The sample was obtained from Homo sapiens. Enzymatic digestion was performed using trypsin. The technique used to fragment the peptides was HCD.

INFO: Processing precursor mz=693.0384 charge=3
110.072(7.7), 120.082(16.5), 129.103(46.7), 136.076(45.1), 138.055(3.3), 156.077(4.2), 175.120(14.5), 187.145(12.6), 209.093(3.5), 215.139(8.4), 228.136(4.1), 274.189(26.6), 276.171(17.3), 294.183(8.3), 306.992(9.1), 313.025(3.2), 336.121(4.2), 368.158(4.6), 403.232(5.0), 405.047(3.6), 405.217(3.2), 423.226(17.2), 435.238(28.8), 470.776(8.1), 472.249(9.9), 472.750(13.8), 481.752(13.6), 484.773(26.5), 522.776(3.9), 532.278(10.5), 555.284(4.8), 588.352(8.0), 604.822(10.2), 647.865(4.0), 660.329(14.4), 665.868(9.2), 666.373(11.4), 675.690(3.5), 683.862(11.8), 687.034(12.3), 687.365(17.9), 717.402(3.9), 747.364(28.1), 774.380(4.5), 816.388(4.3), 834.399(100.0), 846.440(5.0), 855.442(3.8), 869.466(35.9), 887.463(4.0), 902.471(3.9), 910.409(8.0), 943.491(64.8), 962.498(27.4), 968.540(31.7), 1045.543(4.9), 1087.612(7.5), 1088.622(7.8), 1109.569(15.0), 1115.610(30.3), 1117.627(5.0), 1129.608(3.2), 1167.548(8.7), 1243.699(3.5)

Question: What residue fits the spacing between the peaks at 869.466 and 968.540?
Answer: Between the peaks lies a gap of 99.074, matching valine (V), for which the residue mass is 99.068.

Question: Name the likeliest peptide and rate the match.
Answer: IGHRYIEVFKSSQEEVR
Est. probability: 99%
Alternatives: none found

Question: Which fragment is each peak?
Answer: 175.12 y(1), 274.19 y(2), 403.23 y(3), 532.28 y(4), 660.33 y(5), 747.36 y(6), 834.40 y(7), 962.50 y(8), 481.75 y(8)^2, 1109.57 y(9), 555.28 y(9)^2, 604.82 y(10)^2, 869.47 b(7), 435.24 b(7)^2, 968.54 b(8), 484.77 b(8)^2, 1115.61 b(9), 1243.70 b(10), 665.87 b(11)^2, 902.47 b(15)^2, 816.39 y(7)-H2O, 472.75 y(8)-H2O^2, 943.49 b(16)-NH3^2, 1087.61 a(9), 687.03 precursor-H2O^3, 687.37 precursor-NH3^3, 276.17 internal FK, 110.07 imm. H, 120.08 imm. F, 136.08 imm. Y, 666.37 b(11)^2 13C, 1088.62 a(9) 13C

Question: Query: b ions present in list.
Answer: b7, b8, b9, b10, b11 and b15.

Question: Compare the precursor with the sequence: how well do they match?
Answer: Calc. m/z 693.0324, error +8.7 ppm.

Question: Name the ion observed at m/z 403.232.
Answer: m/z 403.232 corresponds to y(3), i.e. the last 3 residues (EVR), charge 1+.

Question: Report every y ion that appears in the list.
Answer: y1, y2, y3, y4, y5, y6, y7, y8, y9 and y10.